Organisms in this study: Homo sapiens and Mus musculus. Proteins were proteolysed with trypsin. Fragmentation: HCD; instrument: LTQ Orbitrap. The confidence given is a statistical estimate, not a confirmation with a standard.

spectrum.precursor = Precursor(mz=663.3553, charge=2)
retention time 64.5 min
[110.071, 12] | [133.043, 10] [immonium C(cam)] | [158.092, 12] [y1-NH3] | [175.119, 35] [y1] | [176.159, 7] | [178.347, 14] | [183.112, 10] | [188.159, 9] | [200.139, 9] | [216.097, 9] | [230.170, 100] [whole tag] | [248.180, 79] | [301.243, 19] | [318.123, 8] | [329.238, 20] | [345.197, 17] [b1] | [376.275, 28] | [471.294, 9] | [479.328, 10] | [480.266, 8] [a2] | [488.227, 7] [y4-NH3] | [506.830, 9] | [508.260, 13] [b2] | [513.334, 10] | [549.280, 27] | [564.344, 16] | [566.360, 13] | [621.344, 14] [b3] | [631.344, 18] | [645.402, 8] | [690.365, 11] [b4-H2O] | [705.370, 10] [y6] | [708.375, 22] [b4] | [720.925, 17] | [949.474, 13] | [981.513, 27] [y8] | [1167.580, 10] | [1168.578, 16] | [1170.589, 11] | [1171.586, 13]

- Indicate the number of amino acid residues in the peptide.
  The peptide is 9 residues long.

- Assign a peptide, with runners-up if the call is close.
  {"(+229.16)-DYISIC(+57.02)GLR": "secure, 99%"}

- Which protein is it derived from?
  Phospholipase D2 (PLD2, O14939, Homo sapiens), residues 731 to 739.

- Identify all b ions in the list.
  b1, b2, b3 and b4.